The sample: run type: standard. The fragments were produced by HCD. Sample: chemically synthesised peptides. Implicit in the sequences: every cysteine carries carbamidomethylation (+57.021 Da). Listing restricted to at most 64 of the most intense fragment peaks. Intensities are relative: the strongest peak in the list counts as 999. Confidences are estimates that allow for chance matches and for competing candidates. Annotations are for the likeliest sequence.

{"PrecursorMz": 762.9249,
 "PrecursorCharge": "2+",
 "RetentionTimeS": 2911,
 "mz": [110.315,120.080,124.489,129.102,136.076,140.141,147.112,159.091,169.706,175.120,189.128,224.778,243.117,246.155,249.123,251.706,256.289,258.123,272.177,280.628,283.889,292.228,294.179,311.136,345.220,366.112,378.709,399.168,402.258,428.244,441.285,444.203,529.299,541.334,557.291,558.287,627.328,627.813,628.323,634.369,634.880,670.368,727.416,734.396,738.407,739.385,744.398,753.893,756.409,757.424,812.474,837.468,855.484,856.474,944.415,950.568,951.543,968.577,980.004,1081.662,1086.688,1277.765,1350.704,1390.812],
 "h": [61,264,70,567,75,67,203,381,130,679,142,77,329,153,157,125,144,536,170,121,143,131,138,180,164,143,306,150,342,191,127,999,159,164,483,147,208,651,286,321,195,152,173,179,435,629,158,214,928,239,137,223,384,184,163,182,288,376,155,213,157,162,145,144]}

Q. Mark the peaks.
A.
175.120 y1
246.155 y2
402.258 y3
756.409 y7
378.709 y7 2+
855.484 y8
428.244 y8 2+
968.577 y9
1081.662 y10
541.334 y10 2+
634.369 y11 2+
727.416 y12 2+
258.123 b2
444.203 b3
557.291 b4
670.368 b5
738.407 y7-H2O
739.385 y7-NH3
837.468 y8-H2O
950.568 y9-H2O
951.543 y9-NH3
159.091 imm. W

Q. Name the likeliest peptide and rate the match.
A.
- AWWILVPAADRAR [0.99]

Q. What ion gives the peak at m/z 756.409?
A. The m/z 756.409 peak is y7, meaning the last 7 residues (PAADRAR), charge 1+.

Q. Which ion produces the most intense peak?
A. The signal at m/z 444.203 is annotated b3: the first 3 residues (AWW), charge 1+.

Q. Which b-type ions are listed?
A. b2, b3, b4 and b5.

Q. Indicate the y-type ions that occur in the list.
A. y1, y2, y3, y7, y8, y9, y10, y11 and y12.